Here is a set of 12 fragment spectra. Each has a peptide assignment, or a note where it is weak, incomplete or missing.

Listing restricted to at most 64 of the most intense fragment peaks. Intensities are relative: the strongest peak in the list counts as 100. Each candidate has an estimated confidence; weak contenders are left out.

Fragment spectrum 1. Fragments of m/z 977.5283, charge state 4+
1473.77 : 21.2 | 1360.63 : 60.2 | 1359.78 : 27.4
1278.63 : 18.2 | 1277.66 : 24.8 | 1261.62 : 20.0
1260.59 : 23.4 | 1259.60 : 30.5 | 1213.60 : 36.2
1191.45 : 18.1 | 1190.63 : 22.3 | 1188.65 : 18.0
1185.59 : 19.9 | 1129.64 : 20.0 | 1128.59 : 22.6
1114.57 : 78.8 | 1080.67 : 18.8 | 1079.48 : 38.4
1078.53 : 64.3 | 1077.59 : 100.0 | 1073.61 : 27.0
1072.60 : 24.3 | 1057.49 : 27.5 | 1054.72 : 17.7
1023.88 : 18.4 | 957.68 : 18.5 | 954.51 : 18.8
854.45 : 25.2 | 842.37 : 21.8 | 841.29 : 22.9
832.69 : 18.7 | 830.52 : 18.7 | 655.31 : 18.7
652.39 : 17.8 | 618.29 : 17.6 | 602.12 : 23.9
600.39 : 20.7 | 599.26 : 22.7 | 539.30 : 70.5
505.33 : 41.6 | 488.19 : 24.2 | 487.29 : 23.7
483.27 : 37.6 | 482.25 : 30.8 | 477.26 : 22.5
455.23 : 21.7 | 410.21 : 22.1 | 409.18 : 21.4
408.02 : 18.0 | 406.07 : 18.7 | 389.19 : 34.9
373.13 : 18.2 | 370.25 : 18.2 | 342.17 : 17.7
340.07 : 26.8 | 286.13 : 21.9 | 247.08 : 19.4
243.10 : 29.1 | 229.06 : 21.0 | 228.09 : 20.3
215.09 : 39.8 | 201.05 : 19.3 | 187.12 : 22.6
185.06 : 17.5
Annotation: no assignments
Assignment: no peptide assigned

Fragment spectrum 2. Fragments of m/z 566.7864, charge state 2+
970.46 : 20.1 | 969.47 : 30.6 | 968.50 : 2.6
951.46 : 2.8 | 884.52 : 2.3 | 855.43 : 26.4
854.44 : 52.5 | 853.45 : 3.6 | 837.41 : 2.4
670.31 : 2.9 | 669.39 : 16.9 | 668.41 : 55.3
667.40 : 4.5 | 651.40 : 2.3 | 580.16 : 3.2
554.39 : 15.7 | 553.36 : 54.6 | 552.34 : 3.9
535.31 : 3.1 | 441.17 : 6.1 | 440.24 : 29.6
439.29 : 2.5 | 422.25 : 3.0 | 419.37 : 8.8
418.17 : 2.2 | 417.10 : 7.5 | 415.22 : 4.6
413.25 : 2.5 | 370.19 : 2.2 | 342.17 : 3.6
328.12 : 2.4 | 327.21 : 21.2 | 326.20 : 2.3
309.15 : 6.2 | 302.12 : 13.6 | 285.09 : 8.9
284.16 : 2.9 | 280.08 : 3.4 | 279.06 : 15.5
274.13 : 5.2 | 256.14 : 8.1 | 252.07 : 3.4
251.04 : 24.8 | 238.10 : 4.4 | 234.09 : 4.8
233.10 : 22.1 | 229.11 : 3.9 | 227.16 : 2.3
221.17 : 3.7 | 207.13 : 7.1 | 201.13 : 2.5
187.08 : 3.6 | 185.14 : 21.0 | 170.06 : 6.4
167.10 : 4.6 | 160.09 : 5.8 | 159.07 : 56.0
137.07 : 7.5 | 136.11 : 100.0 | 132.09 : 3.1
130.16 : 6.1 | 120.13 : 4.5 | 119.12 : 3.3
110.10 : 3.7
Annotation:
y1 +R[+10.0083] 185.14
y2 +A 256.14
y3 +A 327.21
y4 +L 440.24
y5 +L 553.36
y6 +D 668.41
y7 +W 854.44
y8 +D 969.47
b2 +YD 279.06
b4 +WD 580.16
y1-18 167.10
y2-18 238.10
y3-18 309.15
y4-18 422.25
y5-18 535.31
y6-17 651.40
y7-17 837.41
y8-18 951.46
a2 251.04
immonium W 159.07
y4+i 441.17
y5+i 554.39
y6+i 669.39
y7+i 855.43
y8+i 970.46
Assignment: YDWDLLAAR[+10.0083]
Match probability: 0.99
Could also be: none close
Source protein: 116 kDa U5 small nuclear ribonucleoprotein component (EFTUD2, Q15029)
Residues whose order the peaks leave open: none

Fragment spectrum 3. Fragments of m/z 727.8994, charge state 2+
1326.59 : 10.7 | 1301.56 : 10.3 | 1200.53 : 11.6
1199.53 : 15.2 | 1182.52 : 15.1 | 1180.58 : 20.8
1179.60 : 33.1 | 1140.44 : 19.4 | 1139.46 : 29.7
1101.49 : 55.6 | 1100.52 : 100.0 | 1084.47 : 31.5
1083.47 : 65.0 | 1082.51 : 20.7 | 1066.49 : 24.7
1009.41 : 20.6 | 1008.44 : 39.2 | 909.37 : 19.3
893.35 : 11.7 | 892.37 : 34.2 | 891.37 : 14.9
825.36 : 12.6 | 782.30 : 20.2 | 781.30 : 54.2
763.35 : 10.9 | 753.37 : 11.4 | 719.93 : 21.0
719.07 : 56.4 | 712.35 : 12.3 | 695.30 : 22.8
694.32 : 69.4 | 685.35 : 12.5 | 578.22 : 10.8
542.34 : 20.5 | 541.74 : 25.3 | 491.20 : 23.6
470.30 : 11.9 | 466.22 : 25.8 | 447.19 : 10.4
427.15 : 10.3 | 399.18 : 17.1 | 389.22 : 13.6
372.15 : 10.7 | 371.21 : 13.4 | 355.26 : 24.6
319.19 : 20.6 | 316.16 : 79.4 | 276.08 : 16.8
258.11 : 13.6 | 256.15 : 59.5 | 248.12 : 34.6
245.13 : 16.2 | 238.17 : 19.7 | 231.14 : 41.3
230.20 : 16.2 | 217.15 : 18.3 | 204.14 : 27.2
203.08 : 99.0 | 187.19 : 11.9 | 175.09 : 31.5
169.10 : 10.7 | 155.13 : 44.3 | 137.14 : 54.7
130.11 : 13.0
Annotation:
y1 +K[+8.0142] 155.13
y2 +T 256.15
y3 +V 355.26
y4 +D 470.30
y6 +PW 753.37
y8 +FR[+10.0083] 1066.49
y9 +L 1179.60
y10 +F 1326.59
b2 +QF 276.08
b3 +L 389.22
b8 1100.52
b9 +V 1199.53
y1-18 137.14
y2-18 238.17
b2-18 258.11
b3-18 371.21
b5-17 685.35
b8-18 1082.51
b8-17 1083.47
b9-17 1182.52
a2 248.12
precursor-18^2 719.07
b8-17+i 1084.47
b8+i 1101.49
y9+i 1180.58
b9+i 1200.53
Assignment: QFLFR[+10.0083]PWDVTK[+8.0142]
Match probability: 0.99
Could also be: none close
Source protein: Ubiquitin-like modifier-activating enzyme 1 (UBA1, P22314)
Residues whose order the peaks leave open: F4-R5, P6-W7

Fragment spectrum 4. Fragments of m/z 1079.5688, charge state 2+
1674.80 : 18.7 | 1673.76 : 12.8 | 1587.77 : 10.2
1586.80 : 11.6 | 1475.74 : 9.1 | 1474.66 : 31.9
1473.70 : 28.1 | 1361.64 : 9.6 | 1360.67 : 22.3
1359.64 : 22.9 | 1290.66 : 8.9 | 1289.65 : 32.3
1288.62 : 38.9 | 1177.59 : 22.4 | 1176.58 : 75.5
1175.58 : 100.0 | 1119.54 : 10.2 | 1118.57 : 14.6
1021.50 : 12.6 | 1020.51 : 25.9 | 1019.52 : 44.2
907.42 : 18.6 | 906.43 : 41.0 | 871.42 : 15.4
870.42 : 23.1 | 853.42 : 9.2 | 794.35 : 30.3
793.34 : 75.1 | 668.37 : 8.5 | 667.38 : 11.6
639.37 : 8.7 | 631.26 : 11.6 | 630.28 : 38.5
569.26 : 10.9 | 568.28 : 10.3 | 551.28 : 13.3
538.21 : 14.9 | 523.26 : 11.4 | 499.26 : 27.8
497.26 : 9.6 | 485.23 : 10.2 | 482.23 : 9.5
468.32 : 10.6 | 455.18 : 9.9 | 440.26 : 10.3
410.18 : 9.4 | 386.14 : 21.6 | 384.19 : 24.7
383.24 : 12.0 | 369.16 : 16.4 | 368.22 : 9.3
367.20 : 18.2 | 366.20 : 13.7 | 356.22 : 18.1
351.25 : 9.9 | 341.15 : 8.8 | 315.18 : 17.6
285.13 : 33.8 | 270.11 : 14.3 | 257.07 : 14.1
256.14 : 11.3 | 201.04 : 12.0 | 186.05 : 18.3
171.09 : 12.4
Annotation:
y2 +TK[+8.0142] 256.14
y3 +Q 384.19
y4 +D 499.26
y5 +M 630.28
y6 +Y 793.34
y7 +I 906.43
y8 +L 1019.52
y9 +V 1118.57
y10 +G 1175.58
y11 +I 1288.62
y12 +A 1359.64
y13 +N 1473.70
y14 +L 1586.80
y15 +S 1673.76
b2 +VA 171.09
b3 +N 285.13
b4 +A 356.22
b5 +E 485.23
b9 870.42
y3-18 366.20
y3-17 367.20
y4-17 482.23
b5-17 468.32
b7-18 667.38
b9-17 853.42
a3 257.07
y5+i 631.26
y6+i 794.35
b9+i 871.42
y7+i 907.42
y8+i 1020.51
y9+i 1119.54
y10+i 1176.58
y11+i 1289.65
y12+i 1360.67
y13+i 1474.66
y14+i 1587.77
Assignment: VANAESLNAIGVLIYMDQTK[+8.0142]
Match probability: 0.99
Could also be: none close
Source protein: Transferrin receptor protein 1 (TFRC, P02786)
Residues whose order the peaks leave open: V1-A2, T19-K20

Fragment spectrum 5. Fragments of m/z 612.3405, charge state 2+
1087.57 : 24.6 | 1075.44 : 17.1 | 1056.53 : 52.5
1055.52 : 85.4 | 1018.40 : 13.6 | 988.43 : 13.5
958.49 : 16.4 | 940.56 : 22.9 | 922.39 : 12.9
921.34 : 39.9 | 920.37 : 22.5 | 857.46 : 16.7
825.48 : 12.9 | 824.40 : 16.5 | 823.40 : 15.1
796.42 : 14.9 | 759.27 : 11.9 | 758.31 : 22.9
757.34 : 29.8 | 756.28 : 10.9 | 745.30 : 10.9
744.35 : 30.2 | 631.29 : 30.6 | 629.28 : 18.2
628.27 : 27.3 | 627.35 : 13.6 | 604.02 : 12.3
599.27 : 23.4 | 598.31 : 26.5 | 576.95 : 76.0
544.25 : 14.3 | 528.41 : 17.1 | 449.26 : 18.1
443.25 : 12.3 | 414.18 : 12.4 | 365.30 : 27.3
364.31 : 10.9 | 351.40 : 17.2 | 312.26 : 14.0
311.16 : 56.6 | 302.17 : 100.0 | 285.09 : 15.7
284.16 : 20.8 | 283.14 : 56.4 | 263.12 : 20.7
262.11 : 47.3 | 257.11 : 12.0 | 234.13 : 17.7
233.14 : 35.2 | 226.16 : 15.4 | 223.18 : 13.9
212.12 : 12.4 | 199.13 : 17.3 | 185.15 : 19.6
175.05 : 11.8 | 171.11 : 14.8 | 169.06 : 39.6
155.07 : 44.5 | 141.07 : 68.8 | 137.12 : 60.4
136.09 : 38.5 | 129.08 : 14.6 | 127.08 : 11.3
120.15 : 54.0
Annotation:
y1 +K[+8.0142] 155.07
y2 +G 212.12
y5 +SSG 443.25
y6 +T 544.25
y7 +S 631.29
y8 +L 744.35
y9 +L 857.46
y10 +T 958.49
y11 +P 1055.52
y11^2 528.41
y12^2 +P 576.95
b2 +AP 169.06
y1-18 137.12
a2 141.07
y8+i 745.30
y11+i 1056.53
Assignment: APPTLLSTSSGGK[+8.0142]
Match probability: 0.99
Could also be: none close
Source protein: Smoothelin (SMTN, P53814)
Residues whose order the peaks leave open: S9-G11

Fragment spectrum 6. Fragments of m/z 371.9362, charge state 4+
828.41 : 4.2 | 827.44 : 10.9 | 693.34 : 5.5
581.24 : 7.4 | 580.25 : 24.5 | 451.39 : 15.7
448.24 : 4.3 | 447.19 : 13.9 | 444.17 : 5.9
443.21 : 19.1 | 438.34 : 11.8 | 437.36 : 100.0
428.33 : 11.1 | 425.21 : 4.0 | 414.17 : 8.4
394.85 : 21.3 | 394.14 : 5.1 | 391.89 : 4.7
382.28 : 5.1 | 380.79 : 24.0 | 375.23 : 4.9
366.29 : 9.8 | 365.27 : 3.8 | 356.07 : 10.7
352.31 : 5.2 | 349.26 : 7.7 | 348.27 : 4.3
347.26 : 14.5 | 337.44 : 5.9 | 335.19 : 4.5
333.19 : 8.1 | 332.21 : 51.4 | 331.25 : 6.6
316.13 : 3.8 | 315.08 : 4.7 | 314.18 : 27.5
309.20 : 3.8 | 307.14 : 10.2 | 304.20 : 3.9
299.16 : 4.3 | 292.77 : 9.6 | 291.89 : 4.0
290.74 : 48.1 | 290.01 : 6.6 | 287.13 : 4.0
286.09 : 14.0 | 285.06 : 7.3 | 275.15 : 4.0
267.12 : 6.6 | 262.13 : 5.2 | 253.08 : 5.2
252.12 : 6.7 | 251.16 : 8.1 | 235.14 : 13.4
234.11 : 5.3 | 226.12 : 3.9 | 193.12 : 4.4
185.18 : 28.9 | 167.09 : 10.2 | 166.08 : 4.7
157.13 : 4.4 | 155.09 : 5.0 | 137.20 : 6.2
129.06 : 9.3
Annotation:
y1 +R[+10.0083] 185.18
y2 +E 314.18
y3 +E 443.21
y4 +H 580.25
y4^2 290.74
y5 +I 693.34
y5^2 347.26
y7^2 +QA 447.19
b3 +NNH 366.29
y1-18 167.09
y3-18 425.21
y3+i 444.17
y4+i 581.24
Assignment: NNHLNQAIHEER[+10.0083]
Match probability: 0.99
Could also be: none close
Source protein: RalA-binding protein 1 (RALBP1, Q15311)
Residues whose order the peaks leave open: N1-H3, L4-N5, Q6-A7

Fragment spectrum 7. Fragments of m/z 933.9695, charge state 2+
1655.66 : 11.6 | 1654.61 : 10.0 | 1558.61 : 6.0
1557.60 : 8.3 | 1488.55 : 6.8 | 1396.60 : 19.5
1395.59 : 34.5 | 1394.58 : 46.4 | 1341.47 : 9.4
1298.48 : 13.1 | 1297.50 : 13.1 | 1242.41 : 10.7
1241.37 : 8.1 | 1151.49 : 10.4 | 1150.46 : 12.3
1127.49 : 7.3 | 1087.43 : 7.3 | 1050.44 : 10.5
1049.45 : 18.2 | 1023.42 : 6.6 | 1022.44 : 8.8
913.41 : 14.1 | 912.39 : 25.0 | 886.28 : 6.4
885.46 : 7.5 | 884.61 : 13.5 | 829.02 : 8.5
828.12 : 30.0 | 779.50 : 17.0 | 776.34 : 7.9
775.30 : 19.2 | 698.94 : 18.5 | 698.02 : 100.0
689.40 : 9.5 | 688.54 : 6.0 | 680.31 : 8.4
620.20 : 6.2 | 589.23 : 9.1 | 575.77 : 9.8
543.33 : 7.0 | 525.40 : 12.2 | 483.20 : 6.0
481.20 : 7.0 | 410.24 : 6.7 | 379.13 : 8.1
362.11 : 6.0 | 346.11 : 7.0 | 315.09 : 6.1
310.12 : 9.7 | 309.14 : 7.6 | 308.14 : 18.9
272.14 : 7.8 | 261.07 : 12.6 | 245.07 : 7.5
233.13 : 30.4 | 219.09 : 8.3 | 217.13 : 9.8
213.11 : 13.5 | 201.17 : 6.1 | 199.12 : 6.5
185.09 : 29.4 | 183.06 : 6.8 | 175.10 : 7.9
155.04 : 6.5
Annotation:
y4 589.23
y5 +W 775.30
y6 +H 912.39
y7 +H 1049.45
y7^2 525.40
y8 +T 1150.46
y8^2 575.77
y9 +F 1297.50
y10 +P 1394.58
y10^2 698.02
y11 +Y 1557.60
y11^2 779.50
y12 +P 1654.61
y12^2 828.12
y13^2 +L 884.61
b2 +VL 213.11
b3 +P 310.12
y1 or a2 185.09
y5+i 776.34
y6+i 913.41
y7+i 1050.44
y8+i 1151.49
y9+i 1298.48
y10+i 1395.59
y11+i 1558.61
y12+i 1655.66
Assignment: VLPYPFTHHWQFER[+10.0083]
Match probability: 0.99
Could also be: none close
Source protein: U3 small nucleolar RNA-associated protein 14 homolog A (UTP14A, Q9BVJ6)
Residues whose order the peaks leave open: Q11-R14

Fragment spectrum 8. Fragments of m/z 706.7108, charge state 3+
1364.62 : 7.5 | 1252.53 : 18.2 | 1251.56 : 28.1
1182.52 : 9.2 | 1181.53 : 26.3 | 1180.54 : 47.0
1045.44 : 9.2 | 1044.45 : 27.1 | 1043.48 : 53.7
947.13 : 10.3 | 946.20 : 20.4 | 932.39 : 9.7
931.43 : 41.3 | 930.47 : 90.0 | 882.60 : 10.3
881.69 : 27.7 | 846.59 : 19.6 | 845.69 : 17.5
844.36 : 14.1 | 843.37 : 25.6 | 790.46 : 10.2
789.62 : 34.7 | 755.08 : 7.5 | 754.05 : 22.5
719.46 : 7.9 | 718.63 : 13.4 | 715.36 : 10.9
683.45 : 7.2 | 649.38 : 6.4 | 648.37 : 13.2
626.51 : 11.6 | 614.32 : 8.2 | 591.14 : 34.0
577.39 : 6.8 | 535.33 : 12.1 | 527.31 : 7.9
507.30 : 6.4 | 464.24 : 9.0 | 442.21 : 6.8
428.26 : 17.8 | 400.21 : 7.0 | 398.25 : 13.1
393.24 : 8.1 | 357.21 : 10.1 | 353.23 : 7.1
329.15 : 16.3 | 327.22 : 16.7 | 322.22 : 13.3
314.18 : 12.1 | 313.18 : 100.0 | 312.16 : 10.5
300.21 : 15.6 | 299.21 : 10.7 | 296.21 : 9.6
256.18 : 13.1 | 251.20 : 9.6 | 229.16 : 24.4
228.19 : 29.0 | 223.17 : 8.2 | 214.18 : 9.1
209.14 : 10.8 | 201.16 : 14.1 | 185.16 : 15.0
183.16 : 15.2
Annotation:
y1 +R[+10.0083] 185.16
y2 +Q 313.18
y4 +VD 527.31
y5 +S 614.32
y6 +T 715.36
y8 +GA 843.37
y9 +S 930.47
y10 +I 1043.48
y11 +H 1180.54
y11^2 591.14
y12 +A 1251.56
y12^2 626.51
y13 +L 1364.62
y14^2 +A 718.63
y15^2 +A 754.05
y16^2 +A 789.62
y18^2 +AL 881.69
y19^2 +E 946.20
b3 +GAV 228.19
b4 +E 357.21
b8 683.45
y2-17 296.21
a4 329.15
a5 400.21
y3 or b5 428.26
y8+i 844.36
y9+i 931.43
y10+i 1044.45
y11+i 1181.53
y12+i 1252.53
Assignment: GAVEALAAALAHISGATSVDQR[+10.0083]
Match probability: 0.99
Could also be: none close
Source protein: Nucleolar RNA helicase 2 (DDX21, Q9NR30)
Residues whose order the peaks leave open: G1-V3, A5-L6, G15-A16, V19-D20

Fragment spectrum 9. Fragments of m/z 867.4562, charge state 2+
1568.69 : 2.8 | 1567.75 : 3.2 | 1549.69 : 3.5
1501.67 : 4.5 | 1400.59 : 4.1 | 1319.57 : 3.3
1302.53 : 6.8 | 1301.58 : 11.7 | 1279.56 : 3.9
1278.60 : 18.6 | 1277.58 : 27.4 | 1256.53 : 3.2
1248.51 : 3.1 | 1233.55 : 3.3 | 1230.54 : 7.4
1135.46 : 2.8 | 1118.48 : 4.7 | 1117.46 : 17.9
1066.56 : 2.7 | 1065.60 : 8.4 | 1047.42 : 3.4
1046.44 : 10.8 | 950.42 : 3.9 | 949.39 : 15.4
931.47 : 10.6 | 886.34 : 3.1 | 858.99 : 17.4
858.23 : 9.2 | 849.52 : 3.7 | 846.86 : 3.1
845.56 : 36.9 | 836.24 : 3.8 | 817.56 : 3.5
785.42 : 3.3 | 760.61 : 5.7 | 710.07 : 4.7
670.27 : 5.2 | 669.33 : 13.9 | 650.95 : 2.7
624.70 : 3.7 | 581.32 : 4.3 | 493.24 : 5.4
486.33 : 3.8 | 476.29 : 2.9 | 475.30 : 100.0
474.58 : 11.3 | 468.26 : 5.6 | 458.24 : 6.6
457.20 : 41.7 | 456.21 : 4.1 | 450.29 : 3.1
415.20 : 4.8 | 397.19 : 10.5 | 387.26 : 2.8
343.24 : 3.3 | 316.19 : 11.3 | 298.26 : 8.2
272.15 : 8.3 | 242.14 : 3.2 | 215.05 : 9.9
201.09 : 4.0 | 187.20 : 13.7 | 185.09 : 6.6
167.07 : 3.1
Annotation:
y1 +R[+10.0083] 185.09
y2 +G 242.14
y3 +T 343.24
y4 +N 457.20
y6 +PD 669.33
y9 +GGR[+10.0083] 949.39
y9^2 475.30
y11 +AD 1135.46
y12 +L 1248.51
y12^2 624.70
y13 +A 1319.57
y14^2 +V 710.07
y15^2 +T 760.61
b2 +TI 215.05
b3 +T 316.19
b4 +V 415.20
b5 +A 486.33
b8 +LAD 785.42
b11 +GGR[+10.0083] 1065.60
b13 +PD 1277.58
b16 +NTG 1549.69
y1-18 167.07
y9-18 931.47
y10-18 1046.44
y11-18 1117.46
y12-18 1230.54
y13-18 1301.58
y14-18 1400.59
y15-18 1501.67
b3-18 298.26
b4-18 397.19
b5-18 468.26
b6-18 581.32
a2 187.20
a4 387.26
precursor-18^2 858.23
y9+i 950.42
b11+i 1066.56
b13+i 1278.60
Assignment: TITVALADGGR[+10.0083]PDNTGR[+10.0083]
Match probability: 0.99
Could also be: none close
Source protein: Alanine--tRNA ligase, cytoplasmic (AARS1, P49588)
Residues whose order the peaks leave open: T1-I2, A7-D8, G9-R11, P12-D13

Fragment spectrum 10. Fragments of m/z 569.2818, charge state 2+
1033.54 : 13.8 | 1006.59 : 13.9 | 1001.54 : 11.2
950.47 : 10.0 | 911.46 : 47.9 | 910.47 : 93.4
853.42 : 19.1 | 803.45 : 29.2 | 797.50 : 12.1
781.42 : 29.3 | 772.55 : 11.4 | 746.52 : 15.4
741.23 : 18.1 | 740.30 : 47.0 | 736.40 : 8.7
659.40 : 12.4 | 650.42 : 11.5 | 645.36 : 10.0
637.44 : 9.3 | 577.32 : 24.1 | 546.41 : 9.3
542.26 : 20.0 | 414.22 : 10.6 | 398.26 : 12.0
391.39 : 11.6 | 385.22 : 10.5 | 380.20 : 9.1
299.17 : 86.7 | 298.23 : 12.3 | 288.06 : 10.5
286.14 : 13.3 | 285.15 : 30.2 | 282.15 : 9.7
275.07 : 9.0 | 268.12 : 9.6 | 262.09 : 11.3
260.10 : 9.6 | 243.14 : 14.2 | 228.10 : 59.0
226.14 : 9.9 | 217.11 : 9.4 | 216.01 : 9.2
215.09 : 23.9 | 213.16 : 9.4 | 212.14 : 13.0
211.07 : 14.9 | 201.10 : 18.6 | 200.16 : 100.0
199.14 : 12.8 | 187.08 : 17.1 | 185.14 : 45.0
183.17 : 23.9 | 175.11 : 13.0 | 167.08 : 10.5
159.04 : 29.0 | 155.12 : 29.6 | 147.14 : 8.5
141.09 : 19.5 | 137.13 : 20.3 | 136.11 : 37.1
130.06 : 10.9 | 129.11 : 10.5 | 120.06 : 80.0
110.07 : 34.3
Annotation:
y1 +R[+10.0083] 185.14
y2 +N 299.17
y3 +D 414.22
y4 +Y 577.32
y5 +Y 740.30
y6 +L 853.42
y7 +G 910.47
b2 +NL 228.10
b3 +G 285.15
b4 +L 398.26
y1-18 167.08
y2-17 282.15
b2-17 211.07
b3-17 268.12
b4-18 380.20
a2 200.16
immonium Y 136.11
y5+i 741.23
y7+i 911.46
Assignment: NLGLYYDNR[+10.0083]
Match probability: 0.99
Could also be: none close
Source protein: Ubiquitin-protein ligase E3A (UBE3A, Q05086)
Residues whose order the peaks leave open: N1-L2

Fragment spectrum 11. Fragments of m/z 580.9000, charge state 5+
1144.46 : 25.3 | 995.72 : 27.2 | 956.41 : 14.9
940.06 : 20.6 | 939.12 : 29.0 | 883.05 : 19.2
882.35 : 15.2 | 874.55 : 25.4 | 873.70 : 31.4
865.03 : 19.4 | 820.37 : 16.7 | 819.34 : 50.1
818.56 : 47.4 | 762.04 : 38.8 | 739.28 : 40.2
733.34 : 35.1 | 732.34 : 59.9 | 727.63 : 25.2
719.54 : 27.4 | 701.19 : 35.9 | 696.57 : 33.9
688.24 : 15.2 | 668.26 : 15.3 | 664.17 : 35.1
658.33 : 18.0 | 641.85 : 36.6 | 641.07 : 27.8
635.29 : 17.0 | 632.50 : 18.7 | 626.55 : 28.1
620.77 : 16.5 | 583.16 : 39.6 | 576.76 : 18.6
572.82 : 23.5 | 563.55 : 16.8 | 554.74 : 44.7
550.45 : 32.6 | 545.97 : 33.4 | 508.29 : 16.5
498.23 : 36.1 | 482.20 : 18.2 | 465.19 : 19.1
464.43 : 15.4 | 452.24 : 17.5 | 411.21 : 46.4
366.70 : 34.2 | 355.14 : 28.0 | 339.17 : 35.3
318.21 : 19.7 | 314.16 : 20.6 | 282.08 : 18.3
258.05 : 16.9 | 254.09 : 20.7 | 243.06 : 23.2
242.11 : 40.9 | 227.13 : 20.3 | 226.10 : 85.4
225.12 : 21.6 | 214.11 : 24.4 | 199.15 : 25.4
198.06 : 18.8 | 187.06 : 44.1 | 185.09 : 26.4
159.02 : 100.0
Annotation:
y1 +R[+10.0083] 185.09
y2 +E 314.16
y3 +P 411.21
y4 +S 498.23
y5 +H 635.29
y5^2 318.21
y6 +P 732.34
y6^2 366.70
y7 +S 819.34
y8 +H 956.41
y10 +ST 1144.46
y10^2 572.82
y13^2 +LQH 762.04
y13^3 508.29
y14^2 +L 818.56
y14^3 545.97
y15^2 +Q 882.35
y16^2 +L 939.12
y16^3 626.55
y17^2 +L 995.72
y17^3 664.17
y19^3 +PQ 739.28
b2 +EG 187.06
b3-18 282.08
b5-18 482.20
b6-18 668.26
a6 or y17-18^3 658.33
y6+i 733.34
y7+i 820.37
Assignment: EGLEAWPQLLQLLQHSTHSPHSPER[+10.0083]
Match probability: 0.99
Could also be: none close
Source protein: Importin-4 (IPO4, Q8TEX9)
Residues whose order the peaks leave open: E1-G2, L3-W6, P7-Q8, L13-H15, S16-T17

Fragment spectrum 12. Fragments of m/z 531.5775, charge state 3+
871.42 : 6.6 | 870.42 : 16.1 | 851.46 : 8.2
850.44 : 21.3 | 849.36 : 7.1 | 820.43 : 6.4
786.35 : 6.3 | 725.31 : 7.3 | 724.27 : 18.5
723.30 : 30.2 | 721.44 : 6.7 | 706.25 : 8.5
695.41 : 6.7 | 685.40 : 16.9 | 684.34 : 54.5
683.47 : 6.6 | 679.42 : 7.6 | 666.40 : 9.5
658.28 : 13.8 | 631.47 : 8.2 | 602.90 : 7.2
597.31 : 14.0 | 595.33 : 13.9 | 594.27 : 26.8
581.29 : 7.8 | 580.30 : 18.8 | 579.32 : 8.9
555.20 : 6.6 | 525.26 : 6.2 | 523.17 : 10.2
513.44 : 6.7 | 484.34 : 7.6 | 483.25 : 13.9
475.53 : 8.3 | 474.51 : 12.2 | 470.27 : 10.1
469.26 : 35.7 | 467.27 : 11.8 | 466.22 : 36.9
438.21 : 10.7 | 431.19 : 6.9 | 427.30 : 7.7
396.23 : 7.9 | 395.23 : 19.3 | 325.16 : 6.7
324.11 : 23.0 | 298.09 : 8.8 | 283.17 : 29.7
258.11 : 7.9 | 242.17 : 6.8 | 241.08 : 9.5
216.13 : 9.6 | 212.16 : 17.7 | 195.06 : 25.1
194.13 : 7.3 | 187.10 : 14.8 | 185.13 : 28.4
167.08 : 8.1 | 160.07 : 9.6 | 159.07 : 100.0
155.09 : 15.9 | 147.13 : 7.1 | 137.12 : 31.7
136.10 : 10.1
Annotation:
y1 +K[+8.0142] 155.09
y2 +G 212.16
y3 +A 283.17
y5 +GE 469.26
y6 +Q 597.31
y7 +S 684.34
y8 +W 870.42
b2 +GH 195.06
b3 +E 324.11
b5 +AA 466.22
b6 +Q 594.27
b7 +E 723.30
y1-18 137.12
y2-18 194.13
y6-18 579.32
y6-17 580.30
a2 167.08
a5 438.21
b4 or y4-17 395.23
immonium W 159.07
b5+i 467.27
y5+i 470.27
y6-17+i 581.29
b6+i 595.33
y7+i 685.40
b7+i 724.27
y8+i 871.42
Assignment: GHEAAQEWSQGEAGK[+8.0142]
Match probability: 0.99
Could also be: none close
Source protein: Speckle targeted PIP5K1A-regulated poly(A) polymerase (TUT1, Q9H6E5)
Residues whose order the peaks leave open: G1-H2, G11-E12

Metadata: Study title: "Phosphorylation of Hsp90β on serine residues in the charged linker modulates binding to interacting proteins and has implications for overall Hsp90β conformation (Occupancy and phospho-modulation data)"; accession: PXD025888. Source species: Homo sapiens. Spectra from Orbitrap Fusion. Fragment masses are of low resolution, good to about 0.5 m/z.